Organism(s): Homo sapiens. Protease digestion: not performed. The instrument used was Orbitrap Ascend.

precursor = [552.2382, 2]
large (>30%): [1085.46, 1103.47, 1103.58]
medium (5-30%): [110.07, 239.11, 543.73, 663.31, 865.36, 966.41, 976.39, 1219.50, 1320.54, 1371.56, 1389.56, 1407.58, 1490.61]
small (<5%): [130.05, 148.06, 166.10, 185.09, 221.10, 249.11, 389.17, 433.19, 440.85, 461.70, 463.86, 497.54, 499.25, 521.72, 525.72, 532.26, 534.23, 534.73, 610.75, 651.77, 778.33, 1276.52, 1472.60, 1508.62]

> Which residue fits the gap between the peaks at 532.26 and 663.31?
The separation is 131.05, consistent with methionine (M) at residue mass 131.04.

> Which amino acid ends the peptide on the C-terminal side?
Tyrosine [Y].

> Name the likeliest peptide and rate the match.
HTSDMHRGY
Match probability: 99%
Alternatives: -

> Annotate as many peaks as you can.
110.07 [imm H] | 221.10 [b2-H2O] | 239.11 [b2] | 433.19 [b7^2] | 461.70 [b8^2] | 532.26 [y4] | 663.31 [y5] | 778.33 [y6] | 966.41 [y8] | 1103.47 [precursor]